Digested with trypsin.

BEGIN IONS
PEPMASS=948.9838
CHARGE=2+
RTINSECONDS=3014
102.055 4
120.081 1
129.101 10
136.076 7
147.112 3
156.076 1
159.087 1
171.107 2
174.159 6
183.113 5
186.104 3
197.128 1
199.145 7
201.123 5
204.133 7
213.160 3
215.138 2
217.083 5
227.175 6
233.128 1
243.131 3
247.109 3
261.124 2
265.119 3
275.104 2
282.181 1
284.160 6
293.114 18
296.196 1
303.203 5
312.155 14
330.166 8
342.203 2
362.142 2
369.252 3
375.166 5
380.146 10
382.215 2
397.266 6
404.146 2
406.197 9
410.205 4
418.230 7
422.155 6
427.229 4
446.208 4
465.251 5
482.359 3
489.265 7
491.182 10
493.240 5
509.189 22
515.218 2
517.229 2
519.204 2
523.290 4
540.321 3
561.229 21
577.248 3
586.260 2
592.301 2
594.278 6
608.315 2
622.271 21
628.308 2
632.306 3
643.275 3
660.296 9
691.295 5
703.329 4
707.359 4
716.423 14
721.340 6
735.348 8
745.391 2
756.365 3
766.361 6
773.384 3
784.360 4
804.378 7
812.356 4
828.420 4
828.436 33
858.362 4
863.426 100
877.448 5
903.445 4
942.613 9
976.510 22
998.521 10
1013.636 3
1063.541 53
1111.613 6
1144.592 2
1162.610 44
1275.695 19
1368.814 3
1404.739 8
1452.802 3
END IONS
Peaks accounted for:
  147.112 y1 +K
  204.133 y2 +G
  303.203 y3 +V
  418.230 y4 +D
  489.265 y5 +A
  863.426 y8 +PYN
  976.510 y9 +L
  1063.541 y10 +S
  1162.610 y11 +V
  1275.695 y12 +I
  1404.739 y13 +E
  201.123 b2 +IS
  330.166 b3 +E
  622.271 b5 +YE
  129.101 y1-H2O
  1144.592 y11-H2O
  183.113 b2-H2O
  312.155 b3-H2O
  903.445 b8-H2O
  594.278 a5
  213.160 internal IV
  217.083 internal SE
  233.128 internal PY-CO
  261.124 internal PY
  265.119 internal EY-CO
  275.104 internal EY-H2O
  293.114 internal EY
  342.203 internal EIV
  375.166 internal PYN
  380.146 internal SEY
  404.146 internal EYE-H2O
  406.197 internal YEI
  422.155 internal EYE
  509.189 internal SEYE
  561.229 internal PYNAD
  660.296 internal PYNADV
  102.055 imm(E)
  136.076 imm(Y)
Match: ISEYEIVSLPYNADVGK
Confidence in the match: secure
Alternative assignments: none found
Modified residues: none
Elemental formula: C86H133N19O29
Explained intensity: 64%
Bond coverage: 13 of 16